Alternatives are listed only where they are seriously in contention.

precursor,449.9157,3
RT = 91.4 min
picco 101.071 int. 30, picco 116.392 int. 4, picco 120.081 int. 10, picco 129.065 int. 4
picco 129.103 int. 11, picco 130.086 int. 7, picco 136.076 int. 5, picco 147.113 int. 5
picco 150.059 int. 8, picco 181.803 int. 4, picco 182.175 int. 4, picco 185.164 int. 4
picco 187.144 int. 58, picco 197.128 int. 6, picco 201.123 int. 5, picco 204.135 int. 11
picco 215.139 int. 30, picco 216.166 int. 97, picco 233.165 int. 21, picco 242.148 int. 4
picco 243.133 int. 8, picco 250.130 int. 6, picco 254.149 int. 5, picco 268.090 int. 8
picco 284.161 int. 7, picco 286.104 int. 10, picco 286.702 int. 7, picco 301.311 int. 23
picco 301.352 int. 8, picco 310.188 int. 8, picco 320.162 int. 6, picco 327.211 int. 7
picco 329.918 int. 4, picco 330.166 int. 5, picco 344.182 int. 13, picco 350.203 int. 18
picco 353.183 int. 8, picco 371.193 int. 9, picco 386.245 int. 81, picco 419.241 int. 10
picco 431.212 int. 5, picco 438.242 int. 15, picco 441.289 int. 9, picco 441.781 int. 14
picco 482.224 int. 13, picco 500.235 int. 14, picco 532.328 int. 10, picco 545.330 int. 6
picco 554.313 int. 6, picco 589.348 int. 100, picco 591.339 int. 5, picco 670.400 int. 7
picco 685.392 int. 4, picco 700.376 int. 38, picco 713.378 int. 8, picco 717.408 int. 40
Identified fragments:
589.35 y(5)
187.14 a(2)
717.41 y(6)
700.38 y(6)-NH3
101.07 imm Q
215.14 b(2)
500.24 b(5)-H2O
344.18 b(3)
419.24 y(3)
532.33 y(4)
150.06 y(1)
197.13 b(2)-H2O
431.21 b(4)
330.17 internal LES
Interpretation: TLESSIQGLRIM
Conf.: firm
Modified residues: none
Elemental formula: C57H102N16O19S
Calculated mass: 1346.7228 Da
Matched intensity: 42%
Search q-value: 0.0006
Source protein: Actin-related protein 2/3 complex subunit 1A (Arpc1a, Q9R0Q6)
Measured neutral mass: 1346.725 Da
Residues whose order the peaks leave open: T1-L2, S5-I6, R10-I11

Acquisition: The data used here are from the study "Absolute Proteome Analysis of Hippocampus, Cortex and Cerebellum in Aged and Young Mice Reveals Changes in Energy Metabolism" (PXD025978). Biological source: Mus musculus. Recorded for this sample: strain: C57BL/10J; extract: SDS lysate, MED FASP LysC and trypsin digest. Peptides were produced with trypsin as the protease. Spectra were recorded on Q Exactive HF using HCD fragmentation.